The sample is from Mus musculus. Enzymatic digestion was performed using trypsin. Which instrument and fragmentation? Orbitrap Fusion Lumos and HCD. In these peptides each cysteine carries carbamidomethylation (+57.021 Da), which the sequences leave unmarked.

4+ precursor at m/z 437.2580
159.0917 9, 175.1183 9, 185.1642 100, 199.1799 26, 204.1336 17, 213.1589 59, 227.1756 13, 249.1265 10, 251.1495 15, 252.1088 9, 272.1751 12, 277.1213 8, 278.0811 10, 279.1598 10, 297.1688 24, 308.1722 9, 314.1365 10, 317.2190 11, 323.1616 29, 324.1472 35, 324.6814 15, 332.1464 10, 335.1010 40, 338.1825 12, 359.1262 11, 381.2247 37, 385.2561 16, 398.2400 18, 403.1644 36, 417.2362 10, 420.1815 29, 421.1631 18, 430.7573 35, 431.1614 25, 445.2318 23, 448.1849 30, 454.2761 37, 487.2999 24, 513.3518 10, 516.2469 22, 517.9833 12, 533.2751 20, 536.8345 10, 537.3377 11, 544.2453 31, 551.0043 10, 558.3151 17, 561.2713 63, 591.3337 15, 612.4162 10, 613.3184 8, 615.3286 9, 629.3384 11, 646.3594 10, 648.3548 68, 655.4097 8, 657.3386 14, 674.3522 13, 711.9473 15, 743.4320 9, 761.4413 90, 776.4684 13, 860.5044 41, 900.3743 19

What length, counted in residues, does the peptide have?
Residues: 16.

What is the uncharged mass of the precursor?
M = (m/z − 1.00728) × 4 = 1745.003 Da.

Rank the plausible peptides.
LLGNM(diox)IVIVLGHHLGK, very likely, 90%

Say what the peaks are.
  185.1642 internal-IV-CO
  199.1799 a_2
  204.1336 y_2
  213.1589 internal-IV
  227.1756 b_2
  249.1265 internal-M(diox)I-CO
  251.1495 internal-HL
  277.1213 internal-M(diox)I
  278.0811 internal-NM(diox)
  308.1722 internal-LGH
  317.2190 y_3
  324.6814 y_6^2+
  332.1464 internal-GHH
  335.1010 internal-GNM(diox)
  381.2247 y_7^2+
  398.2400 b_4
  430.7573 y_8^2+
  445.2318 internal-LGHH
  448.1849 internal-LGNM(diox)
  454.2761 y_4
  487.2999 y_9^2+
  533.2751 a_5
  536.8345 y_10^2+
  537.3377 y_10^2+ 13C
  544.2453 b_5-NH3
  561.2713 b_5
  591.3337 y_5
  646.3594 a_6
  648.3548 y_6
  674.3522 b_6
  761.4413 y_7
  860.5044 y_8